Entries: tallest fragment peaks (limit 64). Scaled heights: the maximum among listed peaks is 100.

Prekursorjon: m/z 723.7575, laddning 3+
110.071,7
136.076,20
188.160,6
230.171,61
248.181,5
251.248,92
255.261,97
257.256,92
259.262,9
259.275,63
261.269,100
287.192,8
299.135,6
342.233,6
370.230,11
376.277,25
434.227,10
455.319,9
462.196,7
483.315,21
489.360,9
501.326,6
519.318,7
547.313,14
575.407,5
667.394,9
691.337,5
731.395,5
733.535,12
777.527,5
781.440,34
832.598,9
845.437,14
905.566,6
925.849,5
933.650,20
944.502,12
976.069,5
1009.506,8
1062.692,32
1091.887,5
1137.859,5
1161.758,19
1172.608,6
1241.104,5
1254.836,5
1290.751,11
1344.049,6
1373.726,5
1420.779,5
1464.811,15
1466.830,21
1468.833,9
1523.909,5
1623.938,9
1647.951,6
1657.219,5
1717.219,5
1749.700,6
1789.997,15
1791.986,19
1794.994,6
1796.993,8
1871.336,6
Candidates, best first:
1) [TMT6plex]-GM[Oxidation]LPSNYVETVK[TMT6plex]K[TMT6plex] (99%)
Modifications: a TMT 6/10/11-plex tag on the N-terminus, oxidation on M2, a TMT 6/10/11-plex tag on K12 and a TMT 6/10/11-plex tag on K13; Chemical formula: C89[13C]12H168N19[15N]3O27S; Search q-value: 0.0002; Source protein: Nebulin (MGAL_10B004626, A0A8B6GWS1); Measured neutral mass: 2168.251 Da
Matched peaks: 376.277: y1, 733.535: y2, 832.598: y3, 933.650: y4, 1062.692: y5, 1161.758: y6, 287.192: b1, 434.227: b2, 547.313: b3, 731.395: b5, 845.437: b6, 370.230: b2-CH4SO, 483.315: b3-CH4SO, 667.394: b5-CH4SO, 781.440: b6-CH4SO, 944.502: b7-CH4SO, 1172.608: b9-CH4SO, 519.318: a3, 136.076: imm(Y), 230.171: intact tag

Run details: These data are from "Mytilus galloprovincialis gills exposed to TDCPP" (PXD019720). This one is from Mytilus galloprovincialis. Mediterranean mussels were exposed for 7 and 28 days to seawater (control), an acetone solvent control, or 10 µg/L of the flame retardant TDCPP, and their gill proteomes were compared. Gill protein pools from the six treatments were labelled with TMT 6-plex, with one pool per treatment in each of three multiplexed experiments. Each experiment was split into eight high-pH reversed-phase fractions. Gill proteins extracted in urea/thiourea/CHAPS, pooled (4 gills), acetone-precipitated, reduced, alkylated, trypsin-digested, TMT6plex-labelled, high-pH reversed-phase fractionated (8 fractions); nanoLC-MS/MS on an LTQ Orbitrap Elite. Experimental condition: run type: fraction series; material: gills; mixed conditions: control, solvent control (acetone) and TDCPP 10 µg/L at 7 and 28 days; extract: high pH reversed-phase peptide fraction; fraction: fraction 7. Peptides were produced with trypsin as the protease. Instrument: LTQ Orbitrap Elite.